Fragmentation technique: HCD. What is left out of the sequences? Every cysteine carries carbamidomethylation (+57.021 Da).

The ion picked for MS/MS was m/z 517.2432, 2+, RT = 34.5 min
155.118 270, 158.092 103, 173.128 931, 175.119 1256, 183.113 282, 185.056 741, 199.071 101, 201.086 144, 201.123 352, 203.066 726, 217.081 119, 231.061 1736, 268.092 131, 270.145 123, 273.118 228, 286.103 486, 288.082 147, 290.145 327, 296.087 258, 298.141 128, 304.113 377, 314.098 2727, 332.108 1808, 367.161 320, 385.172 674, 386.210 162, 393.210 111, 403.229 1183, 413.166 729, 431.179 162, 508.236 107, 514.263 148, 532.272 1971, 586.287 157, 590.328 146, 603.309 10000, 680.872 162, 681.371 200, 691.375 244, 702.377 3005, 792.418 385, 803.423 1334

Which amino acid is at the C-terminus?
Residue: arginine (R).

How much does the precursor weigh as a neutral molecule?
Applying (m/z − 1.00728) × 2 yields 1032.472 Da.

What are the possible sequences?
DDTVAELDR
ID confidence: 99%
Alternative assignments: none found

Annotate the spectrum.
[(175.119, "y1"), (290.145, "y2"), (403.229, "y3"), (532.272, "y4"), (603.309, "y5"), (702.377, "y6"), (803.423, "y7"), (231.061, "b2"), (332.108, "b3"), (431.179, "b4"), (158.092, "y1-NH3"), (273.118, "y2-NH3"), (514.263, "y4-H2O"), (586.287, "y5-NH3"), (393.210, "y7-H2O++"), (314.098, "b3-H2O"), (413.166, "b4-H2O"), (203.066, "a2"), (304.113, "a3"), (508.236, "prec-H2O++"), (173.128, "int TV-CO"), (183.113, "int TV-H2O"), (199.071, "int DT-H2O"), (201.086, "int AE"), (201.123, "int TV"), (217.081, "int DT")]

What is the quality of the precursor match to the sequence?
Since the calculated m/z is 517.2435, the error works out to -0.5 ppm.